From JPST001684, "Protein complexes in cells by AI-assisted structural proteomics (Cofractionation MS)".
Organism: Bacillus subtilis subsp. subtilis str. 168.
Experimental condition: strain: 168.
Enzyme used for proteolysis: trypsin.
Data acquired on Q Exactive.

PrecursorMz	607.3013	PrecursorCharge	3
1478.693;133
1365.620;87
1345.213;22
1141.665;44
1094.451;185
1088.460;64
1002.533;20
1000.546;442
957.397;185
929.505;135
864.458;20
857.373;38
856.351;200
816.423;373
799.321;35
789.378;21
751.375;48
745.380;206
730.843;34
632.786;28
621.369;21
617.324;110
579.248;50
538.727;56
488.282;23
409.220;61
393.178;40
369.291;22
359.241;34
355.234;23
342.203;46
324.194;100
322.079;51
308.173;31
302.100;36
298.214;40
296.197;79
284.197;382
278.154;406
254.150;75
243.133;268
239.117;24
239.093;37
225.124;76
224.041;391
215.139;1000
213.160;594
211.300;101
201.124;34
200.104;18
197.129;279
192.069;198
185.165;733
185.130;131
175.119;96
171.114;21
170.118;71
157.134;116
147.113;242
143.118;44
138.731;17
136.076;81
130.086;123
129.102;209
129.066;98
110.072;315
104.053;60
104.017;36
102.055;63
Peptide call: EIVLTGIHTGGYGEDMK - near certain, 99%
Theoretical neutral mass: 1818.8822 Da
Intensity explained: 59%
Bonds covered: 12 of 16
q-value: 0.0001
From protein: Threonylcarbamoyladenosine tRNA methylthiotransferase MtaB (mtaB, P54462)
Position in protein: 191-207
Measured neutral mass: 1818.882 Da
Matched peaks: 102.055 -> a(1), 104.053 -> imm. M, 110.072 -> imm. H, 129.102 -> y(1)-18, 130.086 -> y(1)-17, 136.076 -> imm. Y, 143.118 -> int(GI-28), 147.113 -> y(1), 171.114 -> int(GI), 185.165 -> int(IV-28), 213.160 -> int(IV), 215.139 -> a(2), 225.124 -> b(2)-18, 243.133 -> b(2), 278.154 -> y(2), 302.100 -> int(GED), 308.173 -> int(GIH), 324.194 -> b(3)-18, 342.203 -> b(3), 393.178 -> y(3), 409.220 -> int(TGIH), 538.727 -> y(10)-18^2, 579.248 -> y(5), 632.786 -> y(12)^2, 730.843 -> y(14)-18^2, 789.378 -> y(15)^2, 799.321 -> y(7), 856.351 -> y(8), 957.397 -> y(9), 1094.451 -> y(10), 1365.620 -> y(13), 1478.693 -> y(14)